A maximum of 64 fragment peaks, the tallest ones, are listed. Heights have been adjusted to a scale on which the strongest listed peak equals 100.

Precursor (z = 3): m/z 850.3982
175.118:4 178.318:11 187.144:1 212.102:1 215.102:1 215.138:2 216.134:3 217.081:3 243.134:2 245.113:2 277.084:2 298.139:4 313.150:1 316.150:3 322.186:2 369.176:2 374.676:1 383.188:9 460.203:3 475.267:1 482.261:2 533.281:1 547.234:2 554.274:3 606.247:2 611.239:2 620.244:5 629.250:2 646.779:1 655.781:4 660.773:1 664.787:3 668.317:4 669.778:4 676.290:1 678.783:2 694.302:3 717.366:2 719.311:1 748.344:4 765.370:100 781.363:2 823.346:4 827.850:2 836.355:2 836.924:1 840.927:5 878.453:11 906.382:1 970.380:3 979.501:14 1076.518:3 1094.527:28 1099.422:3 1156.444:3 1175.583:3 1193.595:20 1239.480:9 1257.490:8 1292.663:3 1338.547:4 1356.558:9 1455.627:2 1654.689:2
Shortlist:
1. SKEDSFEM(+15.99)EGTVVDTLPNTMFR, 90%
Chemical formula: C108H169N27O40S2 | Measured neutral mass: 2548.173 Da | Order not shown by the fragments: S1-K2, E3-D4, T19-M20
Peak annotations: y1 = 175.118, internal TL-CO = 187.144, internal PN = 212.102, internal VD = 215.102, internal TL = 215.138, b2 = 216.134, internal DT = 217.081, internal EM(+15.99) = 277.084, internal VDT-H2O = 298.139, internal PNT = 313.150, internal VDT = 316.150, y2 = 322.186, y6-NH3(2+) = 374.676, y6(2+) = 383.188, b4 = 460.203, b5 = 547.234, y4 = 554.274, b11-H2O(2+) = 620.244, b11(2+) = 629.250, y5 = 668.317, b12-H2O(2+) = 669.778, b6-H2O = 676.290, b12(2+) = 678.783, b6 = 694.302, b13-H2O(2+) = 719.311, y6-NH3 = 748.344, y6 = 765.370, b7 = 823.346, b15(2+) = 836.355, y7 = 878.453, b8-CH4SO = 906.382, b8 = 970.380, y8 = 979.501, y9-H2O = 1076.518, y9 = 1094.527, b9 = 1099.422, b10 = 1156.444, y10-H2O = 1175.583, y10 = 1193.595, b11-H2O = 1239.480, b11 = 1257.490, y11 = 1292.663, b12-H2O = 1338.547, b12 = 1356.558, b13 = 1455.627, b15-NH3 = 1654.689

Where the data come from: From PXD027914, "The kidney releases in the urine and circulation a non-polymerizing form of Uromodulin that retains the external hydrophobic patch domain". Recorded for this sample: organism: Homo sapiens; method: Orbitrap Fusion Lumos, trypsin digest, EThcD. Proteolytic enzyme: trypsin. Fragmentation mode: HCD.